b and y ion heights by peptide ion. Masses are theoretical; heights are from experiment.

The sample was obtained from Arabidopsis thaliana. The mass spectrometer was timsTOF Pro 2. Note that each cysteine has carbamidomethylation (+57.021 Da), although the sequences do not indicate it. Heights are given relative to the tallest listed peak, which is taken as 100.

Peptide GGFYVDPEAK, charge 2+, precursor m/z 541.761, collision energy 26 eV
444.2453 81.3 y4, 559.2722 63.1 y5, 658.3406 81.9 y6, 821.4039 63.1 y7, 865.3727 100.0 b8

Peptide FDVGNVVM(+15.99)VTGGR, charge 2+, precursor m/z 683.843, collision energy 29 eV
263.1026 57.8 b2, 289.1619 100.0 y3, 489.2780 47.4 y5, 632.3038 50.3 b6, 735.3818 30.6 y7, 834.4502 15.6 y8, 948.4931 54.9 y9, 1005.5146 53.8 y10,
1104.5830 24.9 y11

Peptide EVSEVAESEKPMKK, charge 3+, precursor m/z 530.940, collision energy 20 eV
275.2078 98.0 y2, 445.1929 74.0 b4, 503.3010 45.3 y4, 524.2788 94.0 y9^2, 573.8130 65.3 y10^2, 615.2985 57.3 b6, 681.8503 100.0 y12^2

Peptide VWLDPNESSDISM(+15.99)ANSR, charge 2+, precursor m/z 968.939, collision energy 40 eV
447.2310 49.2 y4, 514.2660 100.0 b4, 594.2664 28.1 y5, 681.2985 93.8 y6, 854.4043 43.8 b7, 996.4415 67.2 y9, 1083.4735 24.2 y10, 1256.5793 25.0 b11,
1326.5591 66.4 y12, 1538.6388 50.0 y14

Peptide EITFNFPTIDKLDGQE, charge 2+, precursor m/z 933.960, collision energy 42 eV
344.1816 58.4 b3, 448.1674 62.7 y4, 561.2515 32.4 y5, 605.2930 69.7 b5, 689.3464 46.5 y6, 752.3614 100.0 b6, 804.3734 19.7 y7, 917.4575 82.4 y8,
1018.5051 21.1 y9, 1115.5579 74.7 y10, 1262.6263 62.0 y11, 1376.6692 27.5 y12, 1419.7518 56.3 b12, 1523.7377 19.0 y13

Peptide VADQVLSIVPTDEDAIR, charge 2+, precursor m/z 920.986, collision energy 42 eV
414.1983 63.1 b4, 474.2671 51.0 y4, 513.2667 45.1 b5, 626.3508 25.7 b6, 713.3828 43.2 b7, 826.4669 67.5 b8, 916.4371 100.0 y8, 925.5353 62.2 b9,
1015.5055 50.5 y9, 1128.5895 48.0 y10, 1215.6216 19.9 y11, 1328.7056 27.7 y12